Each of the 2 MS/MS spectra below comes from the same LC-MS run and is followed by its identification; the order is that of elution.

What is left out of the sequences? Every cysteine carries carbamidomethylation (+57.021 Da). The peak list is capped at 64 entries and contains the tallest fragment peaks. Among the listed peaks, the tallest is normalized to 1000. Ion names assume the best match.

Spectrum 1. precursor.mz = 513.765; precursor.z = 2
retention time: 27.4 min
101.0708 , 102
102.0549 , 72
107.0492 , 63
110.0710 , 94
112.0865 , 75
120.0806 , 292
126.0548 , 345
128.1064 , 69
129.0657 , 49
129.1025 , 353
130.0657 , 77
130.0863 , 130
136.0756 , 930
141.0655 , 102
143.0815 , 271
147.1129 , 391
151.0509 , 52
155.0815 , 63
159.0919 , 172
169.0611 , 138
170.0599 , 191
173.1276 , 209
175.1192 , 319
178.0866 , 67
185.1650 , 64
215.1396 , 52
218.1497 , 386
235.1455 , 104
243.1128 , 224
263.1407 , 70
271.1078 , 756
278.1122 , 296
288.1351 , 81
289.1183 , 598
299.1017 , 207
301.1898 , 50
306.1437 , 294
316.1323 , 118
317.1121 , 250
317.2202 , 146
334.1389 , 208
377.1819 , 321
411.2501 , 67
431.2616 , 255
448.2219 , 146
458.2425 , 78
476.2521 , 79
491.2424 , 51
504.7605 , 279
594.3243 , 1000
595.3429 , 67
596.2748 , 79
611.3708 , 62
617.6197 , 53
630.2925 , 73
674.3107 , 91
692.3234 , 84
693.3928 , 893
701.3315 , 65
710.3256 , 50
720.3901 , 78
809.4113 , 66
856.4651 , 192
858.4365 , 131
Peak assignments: 147.1129: y1 +K; 218.1497: y2 +A; 317.2202: y3 +V; 431.2616: y4 +N; 594.3243: y5 +Y; 693.3928: y6 +V; 856.4651: y7 +Y; 334.1389: b2 +[+42.0106]-QY; 596.2748: b4 +VY; 710.3256: b5 +N; 129.1025: y1-H2O; 130.0863: y1-NH3; 316.1323: b2-H2O; 317.1121: b2-NH3; 143.0815: a1; 306.1437: a2; 504.7605: precursor-H2O²⁺; 235.1455: int(YV-CO); 263.1407: int(YV); 278.1122: int(YN); 377.1819: int(VYN); 448.2219: int(YNVA); 476.2521: int(VYNV); 101.0708: Imm-Q; 136.0756: Imm-Y
First choice: [+42.0106]-QYVYNVAK [near certain]
Chemical formula: C48H71N11O14
Matched intensity: 57%
Bond coverage: 7 of 7
Precursor neutral mass: 1025.515 Da

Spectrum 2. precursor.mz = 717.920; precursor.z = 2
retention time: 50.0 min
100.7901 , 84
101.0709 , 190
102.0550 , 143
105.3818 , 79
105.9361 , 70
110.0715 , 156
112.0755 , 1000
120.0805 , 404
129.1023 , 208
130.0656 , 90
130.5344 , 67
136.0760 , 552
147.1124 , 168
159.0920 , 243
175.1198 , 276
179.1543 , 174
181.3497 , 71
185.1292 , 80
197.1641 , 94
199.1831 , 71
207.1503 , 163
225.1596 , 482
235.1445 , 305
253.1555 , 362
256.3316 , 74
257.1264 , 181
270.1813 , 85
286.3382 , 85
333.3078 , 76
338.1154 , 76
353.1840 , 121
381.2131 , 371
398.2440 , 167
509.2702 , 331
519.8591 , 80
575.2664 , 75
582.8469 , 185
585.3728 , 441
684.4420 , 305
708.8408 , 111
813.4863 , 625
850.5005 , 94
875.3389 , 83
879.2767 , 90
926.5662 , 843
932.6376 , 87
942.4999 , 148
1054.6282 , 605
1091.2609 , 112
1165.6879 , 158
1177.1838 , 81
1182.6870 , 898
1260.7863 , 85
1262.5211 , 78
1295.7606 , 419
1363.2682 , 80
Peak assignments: 175.1198: y1 +R; 585.3728: y5; 684.4420: y6 +V; 813.4863: y7 +E; 926.5662: y8 +L; 1054.6282: y9 +Q; 1182.6870: y10 +Q; 1295.7606: y11 +L; 253.1555: b2 +[+42.0106]-PL; 381.2131: b3 +Q; 509.2702: b4 +Q; 398.2440: y7-H2O²⁺; 582.8469: y10-H2O²⁺; 235.1445: b2-H2O; 112.0755: a1; 225.1596: a2; 257.1264: int(QQ); 101.0709: Imm-Q; 102.0550: Imm-E
First choice: [+42.0106]-PLQQLEVPLISR [near certain]
Chemical formula: C65H111N17O19
Matched intensity: 64%
Bond coverage: 8 of 11
Precursor neutral mass: 1433.825 Da

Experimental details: The sample under study is from Homo sapiens. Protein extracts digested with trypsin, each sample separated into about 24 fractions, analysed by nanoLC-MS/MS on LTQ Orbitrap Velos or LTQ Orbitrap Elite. For digestion, trypsin was used. Which fragmentation method? HCD.